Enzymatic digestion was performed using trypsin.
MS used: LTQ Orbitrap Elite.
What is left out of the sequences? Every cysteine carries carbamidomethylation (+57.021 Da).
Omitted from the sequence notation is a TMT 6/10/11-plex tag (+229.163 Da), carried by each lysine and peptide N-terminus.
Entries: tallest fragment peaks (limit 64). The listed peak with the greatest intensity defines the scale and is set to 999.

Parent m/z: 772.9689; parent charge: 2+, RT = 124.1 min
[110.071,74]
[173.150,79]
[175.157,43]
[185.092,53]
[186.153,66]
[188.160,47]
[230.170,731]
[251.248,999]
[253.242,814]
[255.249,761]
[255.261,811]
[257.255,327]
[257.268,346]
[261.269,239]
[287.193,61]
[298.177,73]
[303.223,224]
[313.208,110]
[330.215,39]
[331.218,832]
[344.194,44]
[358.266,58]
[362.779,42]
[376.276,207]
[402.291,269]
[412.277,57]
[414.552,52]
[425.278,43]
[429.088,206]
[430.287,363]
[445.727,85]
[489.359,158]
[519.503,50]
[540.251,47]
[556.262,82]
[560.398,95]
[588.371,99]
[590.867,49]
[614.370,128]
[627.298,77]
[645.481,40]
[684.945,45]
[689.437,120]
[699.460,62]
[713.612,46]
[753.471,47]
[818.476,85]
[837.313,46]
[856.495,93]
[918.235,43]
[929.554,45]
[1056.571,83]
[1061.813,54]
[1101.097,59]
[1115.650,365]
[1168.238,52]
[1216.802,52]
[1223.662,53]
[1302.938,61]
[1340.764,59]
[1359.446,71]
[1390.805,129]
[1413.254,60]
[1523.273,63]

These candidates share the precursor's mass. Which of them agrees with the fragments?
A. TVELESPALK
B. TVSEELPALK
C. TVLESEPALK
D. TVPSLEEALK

Answer: D
b and y ions that find a matching peak: 7 for A, 7 for B, 7 for C and 11 for D.

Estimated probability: 99%
Fragment annotation: 230.170 [whole tag], 298.177 [int(PSL)], 303.223 [a1+], 331.218 [b1+], 358.266 [y1-H2O+], 376.276 [y1+], 402.291 [a2+], 412.277 [b2-H2O+], 430.287 [b2+], 489.359 [y2+], 556.262 [int(PSLEE)], 560.398 [y3+], 614.370 [b4+], 627.298 [int(PSLEEA)], 689.437 [y4+], 818.476 [y5+], 856.495 [b6+], 1056.571 [b8+], 1115.650 [y8+]